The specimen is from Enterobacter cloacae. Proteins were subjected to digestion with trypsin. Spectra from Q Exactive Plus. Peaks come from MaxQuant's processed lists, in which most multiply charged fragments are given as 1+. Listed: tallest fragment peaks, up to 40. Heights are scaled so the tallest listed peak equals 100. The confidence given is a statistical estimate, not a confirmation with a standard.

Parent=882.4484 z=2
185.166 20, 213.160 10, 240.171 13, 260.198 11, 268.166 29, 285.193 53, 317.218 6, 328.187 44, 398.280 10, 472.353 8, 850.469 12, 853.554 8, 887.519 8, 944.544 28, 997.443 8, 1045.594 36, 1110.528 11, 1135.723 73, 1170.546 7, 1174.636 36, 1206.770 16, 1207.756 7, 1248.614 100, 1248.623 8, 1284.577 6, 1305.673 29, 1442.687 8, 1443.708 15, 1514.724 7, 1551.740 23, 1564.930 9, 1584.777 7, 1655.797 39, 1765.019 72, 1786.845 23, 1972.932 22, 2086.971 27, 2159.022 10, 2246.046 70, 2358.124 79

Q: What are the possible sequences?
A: VIDMMETGSNDVLVIK (0.99)

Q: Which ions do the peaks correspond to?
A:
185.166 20 a2, 213.160 10 b2, 240.171 13 unassigned, 260.198 11 y2, 268.166 29 unassigned, 285.193 53 unassigned, 317.218 6 unassigned, 328.187 44 b3, 398.280 10 unassigned, 472.353 8 y4, 850.469 12 unassigned, 853.554 8 unassigned, 887.519 8 y8, 944.544 28 y9, 997.443 8 unassigned, 1045.594 36 y10, 1110.528 11 unassigned, 1135.723 73 unassigned, 1170.546 7 unassigned, 1174.636 36 y11, 1206.770 16 unassigned, 1207.756 7 unassigned, 1248.614 100 unassigned, 1248.623 8 unassigned, 1284.577 6 unassigned, 1305.673 29 y12, 1442.687 8 unassigned, 1443.708 15 unassigned, 1514.724 7 unassigned, 1551.740 23 y14, 1564.930 9 unassigned, 1584.777 7 unassigned, 1655.797 39 unassigned, 1765.019 72 unassigned, 1786.845 23 unassigned, 1972.932 22 unassigned, 2086.971 27 unassigned, 2159.022 10 unassigned, 2246.046 70 unassigned, 2358.124 79 unassigned

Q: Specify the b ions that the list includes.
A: b2 and b3.